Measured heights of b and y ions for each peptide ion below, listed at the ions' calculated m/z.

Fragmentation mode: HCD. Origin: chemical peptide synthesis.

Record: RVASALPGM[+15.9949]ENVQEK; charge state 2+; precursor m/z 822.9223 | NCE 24
147.1128 = 13 <y1>; 276.1554 = 18 <y2>; 404.2140 = 17 <y3>; 485.2831 = 10 <b5>; 503.2824 = 5 <y4>;
598.3671 = 100 <b6>; 617.3253 = 10 <y5>; 621.3190 = 15 <b12^2>; 685.3483 = 5 <b13^2>; 749.8696 = 20 <b14^2>;
1028.5193 = 10 <b10>; 1047.4775 = 47 <y9>; 1142.5623 = 5 <b11>; 1160.5616 = 5 <y10>; 1241.6307 = 18 <b12>;
1369.6892 = 15 <b13>; 1498.7318 = 8 <b14>

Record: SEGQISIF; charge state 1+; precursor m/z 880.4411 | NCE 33
217.0819 = 85 <b2>; 274.1034 = 17 <b3>; 279.1703 = 10 <y2>; 402.1619 = 100 <b4>; 515.2460 = 30 <b5>;
602.2780 = 21 <b6>; 715.3621 = 4 <b7>

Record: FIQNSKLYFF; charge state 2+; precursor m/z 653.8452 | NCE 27
166.0863 = 100 <y1>; 261.1598 = 48 <b2>; 313.1547 = 46 <y2>; 389.2183 = 11 <b3>; 497.7715 = 5 <b8^2>;
523.7689 = 7 <y8^2>; 571.3057 = 12 <b9^2>; 589.3021 = 6 <y4>; 718.3882 = 8 <b6>; 804.4291 = 11 <y6>;
831.4723 = 17 <b7>; 918.4720 = 23 <y7>; 994.5356 = 33 <b8>; 1046.5305 = 23 <y8>; 1141.6040 = 18 <b9>

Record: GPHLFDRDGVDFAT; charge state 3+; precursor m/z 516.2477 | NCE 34
120.0655 = 88 <y1>; 155.0815 = 8 <b2>; 191.1026 = 8 <y2>; 292.1404 = 39 <b3>; 405.2245 = 15 <b4>;
412.2141 = 2 <b7^2>; 469.7276 = 3 <b8^2>; 498.2383 = 10 <b9^2>; 547.7725 = 7 <b10^2>; 552.2929 = 3 <b5>;
605.2860 = 100 <b11^2>; 667.3198 = 2 <b6>; 678.8202 = 21 <b12^2>; 714.3387 = 5 <b13^2>; 995.4694 = 4 <b9>;
1094.5377 = 1 <b10>; 1209.5647 = 15 <b11>

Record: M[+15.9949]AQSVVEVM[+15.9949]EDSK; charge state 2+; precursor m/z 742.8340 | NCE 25
147.1128 = 2 <y1>; 219.0798 = 37 <b2>; 234.1448 = 10 <y2>; 347.1384 = 63 <b3>; 349.1718 = 6 <y3>;
434.1704 = 16 <b4>; 476.7182 = 1 <y8^2>; 478.2144 = 8 <y4>; 526.2524 = 2 <y9^2>; 533.2388 = 19 <b5>;
625.2498 = 20 <y5>; 632.3073 = 12 <b6>; 633.7977 = 11 <y11^2>; 724.3182 = 23 <y6>; 761.3498 = 6 <b7>;
853.3608 = 52 <y7>; 860.4182 = 5 <b8>; 952.4292 = 100 <y8>; 1007.4536 = 2 <b9>; 1051.4976 = 27 <y9>;
1138.5297 = 59 <y10>; 1251.5232 = 2 <b11>; 1266.5883 = 20 <y11>; 1337.6254 = 4 <y12>

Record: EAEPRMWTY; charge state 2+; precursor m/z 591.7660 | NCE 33
182.0812 = 100 <y1>; 201.0870 = 18 <b2>; 283.1288 = 36 <y2>; 330.1296 = 3 <b3>; 583.2834 = 4 <b5>;
714.3239 = 10 <b6>; 756.3497 = 4 <y5>; 853.4025 = 97 <y6>; 900.4033 = 19 <b7>; 982.4451 = 20 <y7>;
1001.4509 = 12 <b8>; 1053.4822 = 4 <y8>

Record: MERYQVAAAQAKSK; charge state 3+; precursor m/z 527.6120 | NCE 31
147.1128 = 32 <y1>; 234.1448 = 6 <y2>; 316.6899 = 12 <y6^2>; 352.2085 = 18 <y7^2>; 354.6603 = 36 <b5^2>;
362.2398 = 8 <y3>; 387.7271 = 23 <y8^2>; 404.1945 = 30 <b6^2>; 417.1915 = 19 <b3>; 433.2769 = 17 <y4>;
439.7131 = 21 <b7^2>; 475.2317 = 10 <b8^2>; 561.3355 = 19 <y5>; 580.2548 = 36 <b4>; 632.3726 = 47 <y6>;
703.4097 = 66 <y7>; 708.3134 = 100 <b5>; 774.4468 = 63 <y8>; 807.3818 = 47 <b6>; 873.5153 = 13 <y9>;
878.4189 = 16 <b7>; 949.4560 = 7 <b8>; 1020.4931 = 5 <b9>

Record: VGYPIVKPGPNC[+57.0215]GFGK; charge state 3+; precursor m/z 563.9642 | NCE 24
157.0972 = 2 <b2>; 320.1605 = 10 <b3>; 467.2160 = 2 <y9^2>; 531.2635 = 2 <y10^2>; 580.7977 = 6 <y11^2>;
637.3397 = 7 <y12^2>; 685.8661 = 100 <y13^2>; 767.3978 = 4 <y14^2>; 795.9085 = 12 <y15^2>; 933.4247 = 8 <y9>;
1061.5197 = 1 <y10>

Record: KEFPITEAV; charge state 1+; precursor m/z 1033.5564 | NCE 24
405.2133 = 6 <b3>; 419.2137 = 6 <y4>; 615.3501 = 47 <b5>; 629.3505 = 100 <y6>; 716.3978 = 29 <b6>;
776.4189 = 50 <y7>; 845.4404 = 84 <b7>; 905.4615 = 11 <y8>; 916.4775 = 89 <b8>

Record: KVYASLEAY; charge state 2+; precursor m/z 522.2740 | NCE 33
182.0812 = 100 <y1>; 228.1707 = 2 <b2>; 253.1183 = 40 <y2>; 391.2340 = 5 <b3>; 462.2711 = 5 <b4>;
549.3031 = 10 <b5>; 662.3872 = 20 <b6>; 791.4298 = 30 <b7>; 862.4669 = 12 <b8>